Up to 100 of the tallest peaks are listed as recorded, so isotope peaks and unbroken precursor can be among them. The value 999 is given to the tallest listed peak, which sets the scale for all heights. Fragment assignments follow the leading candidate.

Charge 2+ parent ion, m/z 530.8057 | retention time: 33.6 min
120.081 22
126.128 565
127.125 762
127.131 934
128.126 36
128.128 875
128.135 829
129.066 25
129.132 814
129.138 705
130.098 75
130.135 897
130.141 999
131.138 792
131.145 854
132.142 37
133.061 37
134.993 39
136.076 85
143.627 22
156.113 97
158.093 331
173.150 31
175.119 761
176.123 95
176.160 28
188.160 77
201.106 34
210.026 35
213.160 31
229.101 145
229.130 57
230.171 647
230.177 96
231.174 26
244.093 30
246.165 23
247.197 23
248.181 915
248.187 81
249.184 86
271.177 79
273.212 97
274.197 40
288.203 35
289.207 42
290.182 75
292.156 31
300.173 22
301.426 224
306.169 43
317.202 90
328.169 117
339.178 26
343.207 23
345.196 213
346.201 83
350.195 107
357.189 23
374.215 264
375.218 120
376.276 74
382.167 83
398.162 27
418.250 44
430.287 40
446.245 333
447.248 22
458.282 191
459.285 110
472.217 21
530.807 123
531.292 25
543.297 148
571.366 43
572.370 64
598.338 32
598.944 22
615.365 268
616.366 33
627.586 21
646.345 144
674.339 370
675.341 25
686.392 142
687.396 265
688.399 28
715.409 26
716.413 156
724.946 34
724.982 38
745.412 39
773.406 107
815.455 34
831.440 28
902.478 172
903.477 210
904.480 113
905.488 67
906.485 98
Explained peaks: 175.119 -> y1; 288.203 -> y2; 615.365 -> y5; 317.202 -> b1; 446.245 -> b2; 543.297 -> b3; 674.339 -> b4; 773.406 -> b5; 158.093 -> y1-NH3; 271.177 -> y2-NH3; 598.338 -> y5-NH3; 289.207 -> a1; 418.250 -> a2; 646.345 -> a4; 745.412 -> a5; 530.807 -> precursor²⁺; 328.169 -> internal PMV; 230.171 -> cleaved tag; 126.128 -> reporter ion; 127.125 -> reporter ion; 127.131 -> reporter ion; 128.126 -> reporter ion; 128.128 -> reporter ion; 128.135 -> reporter ion; 129.132 -> reporter ion; 129.138 -> reporter ion; 130.135 -> reporter ion; 130.141 -> reporter ion; 131.138 -> reporter ion; 131.145 -> reporter ion; 132.142 -> reporter ion+i; 176.123 -> y1+i; 231.174 -> cleaved tag+i; 447.248 -> b2+i; 616.366 -> y5+i; 675.341 -> b4+i
Best hit: (+229.16)-SQ(+0.98)PMVLR
Conf.: 99%
Theoretical neutral mass: 1059.5950 Da
Mass error: +1.8 ppm
Explained intensity: 70%
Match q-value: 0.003
Protein: Ras/Rap GTPase-activating protein SynGAP (Syngap1, F6SEU4)
Location: 743-749
Neutral mass: 1059.597 Da
Order not shown by the fragments: none

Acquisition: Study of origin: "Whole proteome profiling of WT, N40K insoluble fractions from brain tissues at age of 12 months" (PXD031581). Species: Mus musculus. Experimental condition: run type: fraction series; material: hippocampus; time: 12 months of age; extract: RIPA-insoluble fraction (8 M urea, 2% SDS); tmt mix: wild type and N40K transgenic; fraction: 35. Proteolysis: trypsin. Instrument = Q Exactive HF; fragmentation = HCD.